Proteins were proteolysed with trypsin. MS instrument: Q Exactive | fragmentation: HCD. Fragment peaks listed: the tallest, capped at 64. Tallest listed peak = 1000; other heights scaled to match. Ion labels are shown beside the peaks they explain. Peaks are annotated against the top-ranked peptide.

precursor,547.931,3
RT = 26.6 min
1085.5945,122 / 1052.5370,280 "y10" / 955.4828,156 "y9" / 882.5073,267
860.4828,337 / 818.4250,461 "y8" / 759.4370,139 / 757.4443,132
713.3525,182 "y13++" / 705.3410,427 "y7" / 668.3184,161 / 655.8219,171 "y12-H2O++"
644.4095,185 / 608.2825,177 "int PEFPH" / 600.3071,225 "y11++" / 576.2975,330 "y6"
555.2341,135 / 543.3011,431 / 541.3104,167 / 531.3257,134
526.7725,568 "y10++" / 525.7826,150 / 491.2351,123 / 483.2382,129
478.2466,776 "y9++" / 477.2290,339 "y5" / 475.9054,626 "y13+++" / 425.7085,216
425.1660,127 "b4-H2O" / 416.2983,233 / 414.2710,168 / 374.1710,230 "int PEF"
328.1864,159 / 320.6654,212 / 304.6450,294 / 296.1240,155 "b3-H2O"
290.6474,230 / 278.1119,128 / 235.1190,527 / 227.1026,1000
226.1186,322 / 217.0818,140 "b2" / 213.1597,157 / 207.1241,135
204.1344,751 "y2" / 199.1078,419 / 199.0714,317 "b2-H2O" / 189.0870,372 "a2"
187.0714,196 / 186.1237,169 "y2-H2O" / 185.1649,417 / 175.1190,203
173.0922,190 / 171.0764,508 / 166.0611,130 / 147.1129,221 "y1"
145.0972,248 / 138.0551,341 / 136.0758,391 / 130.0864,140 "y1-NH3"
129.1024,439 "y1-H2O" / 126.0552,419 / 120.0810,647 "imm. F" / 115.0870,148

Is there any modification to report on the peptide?
No reportable modification.

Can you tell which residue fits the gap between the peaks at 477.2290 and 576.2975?
The two peaks differ by 99.0685; this matches valine (V), residue mass 99.0684.

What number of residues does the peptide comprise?
It has 15 residues.

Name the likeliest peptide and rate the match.
1) ESPEFPHLEVSGEGK, firm, 99%